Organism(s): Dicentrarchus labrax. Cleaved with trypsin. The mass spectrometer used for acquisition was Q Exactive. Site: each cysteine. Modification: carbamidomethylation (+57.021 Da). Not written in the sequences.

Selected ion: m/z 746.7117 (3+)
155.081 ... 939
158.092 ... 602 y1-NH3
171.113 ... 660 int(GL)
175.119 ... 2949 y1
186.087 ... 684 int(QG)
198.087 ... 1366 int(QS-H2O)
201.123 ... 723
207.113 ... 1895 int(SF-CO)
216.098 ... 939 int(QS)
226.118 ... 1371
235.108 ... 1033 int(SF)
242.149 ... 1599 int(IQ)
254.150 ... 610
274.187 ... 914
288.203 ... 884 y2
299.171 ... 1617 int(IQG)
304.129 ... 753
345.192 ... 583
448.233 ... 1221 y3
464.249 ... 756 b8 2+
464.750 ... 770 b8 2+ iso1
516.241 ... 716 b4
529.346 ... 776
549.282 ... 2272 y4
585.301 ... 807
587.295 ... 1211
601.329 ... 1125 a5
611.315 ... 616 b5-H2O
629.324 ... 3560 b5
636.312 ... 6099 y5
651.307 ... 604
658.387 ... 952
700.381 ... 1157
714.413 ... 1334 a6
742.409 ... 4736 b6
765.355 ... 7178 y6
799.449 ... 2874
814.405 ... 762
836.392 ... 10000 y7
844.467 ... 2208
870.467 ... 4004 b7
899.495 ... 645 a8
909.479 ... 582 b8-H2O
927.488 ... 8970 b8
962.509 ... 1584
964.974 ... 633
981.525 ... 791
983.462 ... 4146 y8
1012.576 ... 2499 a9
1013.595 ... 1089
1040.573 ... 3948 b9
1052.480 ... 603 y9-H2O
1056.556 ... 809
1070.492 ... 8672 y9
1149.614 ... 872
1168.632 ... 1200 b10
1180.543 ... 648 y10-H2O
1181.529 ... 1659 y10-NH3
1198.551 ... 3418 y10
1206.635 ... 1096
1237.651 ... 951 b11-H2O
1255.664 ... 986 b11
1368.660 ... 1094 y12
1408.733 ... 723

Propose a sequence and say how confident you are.
ERETIIQGLQSFAESTCIR
Estimated confidence: very high
Likely also present: KGCQLLVYPGAFNMTTGPAHWELLQR (4+, m/z 747.63): y4 (529.35) | b5 (587.30) | y5 (658.39) | b6 (700.38) | b7 (799.45) | y6 (844.47) | b8 (962.51) | y7 (981.53) | y9 (1149.61) | y10 (1206.64) | y12 (1408.73)